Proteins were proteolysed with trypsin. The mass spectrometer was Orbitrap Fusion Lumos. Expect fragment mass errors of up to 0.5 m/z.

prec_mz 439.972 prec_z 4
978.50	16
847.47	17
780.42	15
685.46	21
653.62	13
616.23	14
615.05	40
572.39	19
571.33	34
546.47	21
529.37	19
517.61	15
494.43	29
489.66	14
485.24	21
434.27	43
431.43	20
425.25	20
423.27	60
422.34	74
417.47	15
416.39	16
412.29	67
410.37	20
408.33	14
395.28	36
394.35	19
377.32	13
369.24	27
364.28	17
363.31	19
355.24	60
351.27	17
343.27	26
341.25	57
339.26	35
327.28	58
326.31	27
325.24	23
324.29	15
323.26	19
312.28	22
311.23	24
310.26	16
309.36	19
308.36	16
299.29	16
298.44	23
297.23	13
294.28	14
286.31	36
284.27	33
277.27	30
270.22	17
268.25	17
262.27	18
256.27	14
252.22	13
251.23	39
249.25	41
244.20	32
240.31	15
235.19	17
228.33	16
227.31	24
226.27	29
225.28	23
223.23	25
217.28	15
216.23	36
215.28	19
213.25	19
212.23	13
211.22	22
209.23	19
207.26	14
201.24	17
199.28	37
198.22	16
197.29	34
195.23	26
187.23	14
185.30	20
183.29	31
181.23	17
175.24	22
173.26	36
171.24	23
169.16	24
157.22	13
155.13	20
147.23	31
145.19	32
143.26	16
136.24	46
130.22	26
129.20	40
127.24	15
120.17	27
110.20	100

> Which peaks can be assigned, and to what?
147.23 y1 +K, 262.27 y2 +D, 363.31 y3 +T, 434.27 y4 +A, 571.33 y5 +H, 286.31 y5++, 847.47 y7 +YL, 978.50 y8 +M, 327.28 y8+++, 546.47 y9++ +L, 615.05 y10++ +H, 173.26 b2 +AT, 529.37 b5 +NEL, 129.20 y1-H2O, 155.13 b2-H2O, 270.22 b3-NH3, 145.19 a2, 110.20 Imm-H, 136.24 Imm-Y

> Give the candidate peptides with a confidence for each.
ATNELHLMYLHATDK (confidence 99%)

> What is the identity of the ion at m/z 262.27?
Assignment for m/z 262.27: y2, i.e. the last 2 residues (DK), charge 1+.

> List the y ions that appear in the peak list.
y1, y2, y3, y4, y5, y7, y8, y9 and y10.

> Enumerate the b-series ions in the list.
b2 and b5.

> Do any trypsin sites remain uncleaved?
No missed sites.